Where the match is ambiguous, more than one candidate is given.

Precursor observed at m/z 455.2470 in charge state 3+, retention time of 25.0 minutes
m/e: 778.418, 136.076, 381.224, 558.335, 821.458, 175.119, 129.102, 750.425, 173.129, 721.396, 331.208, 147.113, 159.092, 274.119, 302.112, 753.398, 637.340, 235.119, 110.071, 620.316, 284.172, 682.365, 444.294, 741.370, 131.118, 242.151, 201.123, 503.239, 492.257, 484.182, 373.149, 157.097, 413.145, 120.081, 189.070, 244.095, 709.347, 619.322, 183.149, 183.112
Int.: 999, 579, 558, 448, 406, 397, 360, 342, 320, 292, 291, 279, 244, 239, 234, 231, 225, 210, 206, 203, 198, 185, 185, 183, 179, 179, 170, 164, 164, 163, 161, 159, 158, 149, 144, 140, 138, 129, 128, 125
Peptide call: LQDWALQQPHK
Conf.: 90%
Alternatives: none found
Modifications: none; Calculated monoisotopic mass: 1362.7044 Da; Explained intensity: 34%; Cleavages seen: 7 of 10; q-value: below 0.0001; Source protein: Guanidinoacetate N-methyltransferase (GAMT, Q2TBQ3); Protein positions: 99-109; Species: Bos taurus
Explained peaks:
y(3)	381.22
y(7)	821.46
y(1)-H2O	129.10
y(6)	750.43
y(1)	147.11
imm. W	159.09
y(5)	637.34
imm. H	110.07
y(5)-NH3	620.32
y(2)	284.17
b(2)	242.15
y(4)-NH3	492.26
int. DWA	373.15

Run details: The biological source of the sample is Bos taurus. Sample details: strain: Holstein; material: rumen epithelium. Digestion protease: trypsin. Which instrument and fragmentation? Q Exactive HF and HCD.